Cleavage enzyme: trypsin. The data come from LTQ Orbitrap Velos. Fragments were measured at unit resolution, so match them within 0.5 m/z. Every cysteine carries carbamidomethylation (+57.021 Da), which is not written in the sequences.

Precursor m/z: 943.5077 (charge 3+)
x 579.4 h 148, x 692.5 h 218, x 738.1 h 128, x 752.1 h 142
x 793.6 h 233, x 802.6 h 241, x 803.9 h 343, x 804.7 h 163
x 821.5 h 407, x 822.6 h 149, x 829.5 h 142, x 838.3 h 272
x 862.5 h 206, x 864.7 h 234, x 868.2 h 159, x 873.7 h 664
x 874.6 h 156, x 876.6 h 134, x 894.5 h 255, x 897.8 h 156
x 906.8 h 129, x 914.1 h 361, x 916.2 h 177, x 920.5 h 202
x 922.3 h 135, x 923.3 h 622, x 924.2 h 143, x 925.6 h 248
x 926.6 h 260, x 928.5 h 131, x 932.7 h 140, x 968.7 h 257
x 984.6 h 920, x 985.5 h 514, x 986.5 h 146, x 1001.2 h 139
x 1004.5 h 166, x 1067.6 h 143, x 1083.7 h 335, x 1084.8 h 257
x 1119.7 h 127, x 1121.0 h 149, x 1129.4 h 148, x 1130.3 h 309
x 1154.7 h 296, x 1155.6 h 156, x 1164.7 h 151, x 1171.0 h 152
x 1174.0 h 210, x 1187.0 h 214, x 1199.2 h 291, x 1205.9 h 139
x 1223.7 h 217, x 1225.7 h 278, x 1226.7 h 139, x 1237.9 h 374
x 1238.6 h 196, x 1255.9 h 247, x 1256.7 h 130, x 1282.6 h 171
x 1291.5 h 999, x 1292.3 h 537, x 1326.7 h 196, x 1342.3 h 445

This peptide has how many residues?
Residues: 26.

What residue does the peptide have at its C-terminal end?
Lysine, K.

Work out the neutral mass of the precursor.
2827.501 Da, the result of (m/z minus 1.00728) times 3.

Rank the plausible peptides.
LLQGATLQQALEHVTAAVYEIM[Oxidation]IATK
Conf.: 99%
Other candidates: none

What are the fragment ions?
ion	m/z
y5	579.4
y6	692.5
y7	821.5
y8	984.6
y9	1083.7
y10	1154.7
y11	1225.7
y12	1326.7
y21 2+	1174.0
y23 2+	1237.9
b14 2+	752.1
b15 2+	802.6
b16 2+	838.3
b17 2+	873.7
b18 2+	923.3
b22 2+	1199.2
b23 2+	1255.9
b24 2+	1291.5
b11-H2O	1119.7
b17-H2O 2+	864.7
b18-H2O 2+	914.1
y7 13C	822.6
y8 13C	985.5
y9 13C	1084.8
y10 13C	1155.6
y11 13C	1226.7

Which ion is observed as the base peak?
The peak at m/z 1291.5 belongs to b24 2+, i.e. the first 24 residues (LLQGATLQQALEHVTAAVYEIMIA), charge 2+.

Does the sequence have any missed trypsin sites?
It has none.

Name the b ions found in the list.
b14, b15, b16, b17, b18, b22, b23 and b24.